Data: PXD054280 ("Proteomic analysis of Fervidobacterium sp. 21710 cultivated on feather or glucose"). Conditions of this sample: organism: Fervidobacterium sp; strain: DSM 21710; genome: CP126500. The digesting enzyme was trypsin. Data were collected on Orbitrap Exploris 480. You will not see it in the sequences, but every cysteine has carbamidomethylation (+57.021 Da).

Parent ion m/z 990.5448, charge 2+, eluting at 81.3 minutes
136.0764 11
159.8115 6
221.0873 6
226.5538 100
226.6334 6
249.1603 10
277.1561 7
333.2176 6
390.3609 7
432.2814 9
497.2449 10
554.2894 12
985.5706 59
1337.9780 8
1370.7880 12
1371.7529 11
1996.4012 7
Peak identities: 333.2176 y3, 432.2814 y4, 985.5706 y10, 1370.7880 y14, 277.1561 b2, 497.2449 b4, 249.1603 a2, 136.0764 imm(Y)
Sequence: LYYGIGNTLPSGVNVVSVK 90%
Formula: C91H146N22O27 | Explained intensity: 43% | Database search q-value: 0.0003 | Protein match: Uncharacterized protein (JM64_05455, A0A172T3G0) | Residues: 81-99 | Order taken from the database: L1-Y2, Y3-G4, G6-L9, P10-V15, S17-K19